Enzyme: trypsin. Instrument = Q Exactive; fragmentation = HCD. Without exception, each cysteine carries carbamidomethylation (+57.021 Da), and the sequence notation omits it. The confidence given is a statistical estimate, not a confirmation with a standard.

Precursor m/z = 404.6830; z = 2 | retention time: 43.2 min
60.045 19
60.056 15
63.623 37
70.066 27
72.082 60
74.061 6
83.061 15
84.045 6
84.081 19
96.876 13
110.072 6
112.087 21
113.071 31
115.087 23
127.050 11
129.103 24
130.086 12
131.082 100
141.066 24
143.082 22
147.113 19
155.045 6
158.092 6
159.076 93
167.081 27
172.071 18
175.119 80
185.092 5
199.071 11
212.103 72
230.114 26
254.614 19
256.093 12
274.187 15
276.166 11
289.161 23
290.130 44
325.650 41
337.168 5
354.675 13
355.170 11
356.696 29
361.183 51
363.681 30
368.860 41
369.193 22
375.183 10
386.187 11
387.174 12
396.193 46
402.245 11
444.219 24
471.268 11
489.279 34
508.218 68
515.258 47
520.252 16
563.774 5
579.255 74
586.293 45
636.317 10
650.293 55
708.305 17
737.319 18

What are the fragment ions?
175.12	y1
361.18	y3
508.22	y4
254.61	y4++
579.26	y5
290.13	y5++
650.29	y6
325.65	y6++
737.32	y7
159.08	b2
230.11	b3
158.09	y1-NH3
444.22	y4-CH4SO
515.26	y5-CH4SO
586.29	y6-CH4SO
141.07	b2-H2O
212.10	b3-H2O
131.08	a2
115.09	int(AA-CO)
143.08	int(AA)
60.05	Imm-S
112.09	Imm-R-NH3

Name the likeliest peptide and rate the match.
ASAAM[Oxidation]ADR 90%

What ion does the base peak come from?
The m/z 131.082 peak is a2, meaning the first 2 residues (AS), charge 1+, minus CO.

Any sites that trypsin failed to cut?
None were missed.